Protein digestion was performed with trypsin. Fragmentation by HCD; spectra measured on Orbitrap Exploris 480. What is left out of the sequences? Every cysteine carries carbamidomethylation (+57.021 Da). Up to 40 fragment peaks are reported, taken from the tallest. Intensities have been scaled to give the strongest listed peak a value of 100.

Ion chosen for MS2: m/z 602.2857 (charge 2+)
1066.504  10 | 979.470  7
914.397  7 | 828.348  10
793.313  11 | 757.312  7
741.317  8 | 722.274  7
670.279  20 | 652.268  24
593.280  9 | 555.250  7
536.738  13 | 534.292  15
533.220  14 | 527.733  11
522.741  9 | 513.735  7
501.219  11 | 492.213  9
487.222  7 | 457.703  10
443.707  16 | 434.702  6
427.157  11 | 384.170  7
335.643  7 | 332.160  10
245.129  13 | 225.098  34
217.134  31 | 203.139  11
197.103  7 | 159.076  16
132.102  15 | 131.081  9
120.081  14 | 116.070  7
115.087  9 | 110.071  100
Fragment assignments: 110.071: imm H | 120.081: imm F | 131.081: int. SA-CO | 132.102: y1 | 159.076: int. SA | 197.103: a2 | 203.139: y2 | 217.134: int. PF-CO | 225.098: b2 | 245.129: int. PF | 332.160: int. PFS | 335.643: b6++ | 384.170: b7++ | 427.157: b4 | 457.703: b8++ | 492.213: b9-H2O++ | 501.219: b9++ | 527.733: b10-H2O++ | 534.292: y5 | 536.738: b10++ | 555.250: b5 | 593.280: precursor-H2O++ | 652.268: b6-H2O | 670.279: b6 | 914.397: b8 | 979.470: y9 | 1066.504: y10
Sequences that fit:
1. HSSDKDPFSAL: 0.99
Chemical formula: C52H78N14O19; Calculated monoisotopic mass: 1202.5568 Da; Bonds covered: 9 of 10; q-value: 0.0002; Observed mass: 1202.557 Da; Specificity: one end was not made by the enzyme; Order not fixed by the main ion series: S3-D4